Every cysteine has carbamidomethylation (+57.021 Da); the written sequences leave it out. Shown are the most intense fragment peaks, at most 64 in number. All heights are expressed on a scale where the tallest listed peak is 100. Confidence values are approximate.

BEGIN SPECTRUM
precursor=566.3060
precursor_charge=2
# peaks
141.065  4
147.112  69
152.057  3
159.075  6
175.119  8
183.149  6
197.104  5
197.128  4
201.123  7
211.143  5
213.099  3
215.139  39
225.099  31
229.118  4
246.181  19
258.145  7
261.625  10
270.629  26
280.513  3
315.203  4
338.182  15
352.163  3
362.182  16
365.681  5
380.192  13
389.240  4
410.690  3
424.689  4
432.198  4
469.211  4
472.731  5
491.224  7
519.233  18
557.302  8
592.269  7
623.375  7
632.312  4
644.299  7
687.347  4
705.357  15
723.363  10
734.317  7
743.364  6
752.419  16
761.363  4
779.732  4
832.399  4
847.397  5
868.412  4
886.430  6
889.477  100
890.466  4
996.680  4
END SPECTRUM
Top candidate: EIHETLYVK
Match confidence: high
PTMs: none | Molecular formula: C52H82N12O16 | Theoretical neutral mass: 1130.5972 Da | Error: +0.2 ppm | Intensity explained: 57% | Backbone bonds with an ion: 6 of 8 | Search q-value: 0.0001
Interpreted peaks:
- 147.112: y1
- 215.139: a2
- 246.181: y2
- 362.182: b6^2
- 380.192: b3
- 491.224: b4-H2O
- 557.302: p-H2O^2
- 592.269: b5-H2O
- 623.375: y5
- 705.357: b6-H2O
- 723.363: b6
- 752.419: y6
- 868.412: b7-H2O
- 886.430: b7
- 889.477: y7

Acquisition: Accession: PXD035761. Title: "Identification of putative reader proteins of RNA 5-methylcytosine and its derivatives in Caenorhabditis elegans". Derived from Caenorhabditis elegans. The sample: material: whole worm lysate, RNA bait pulldown; time: gravid adult; medium: NGM plates with E. coli HB101. Digestion of the proteins employed trypsin. Note that the instrument was Q Exactive. Fragment peaks have been charge-reduced to 1+ wherever their charge could be determined.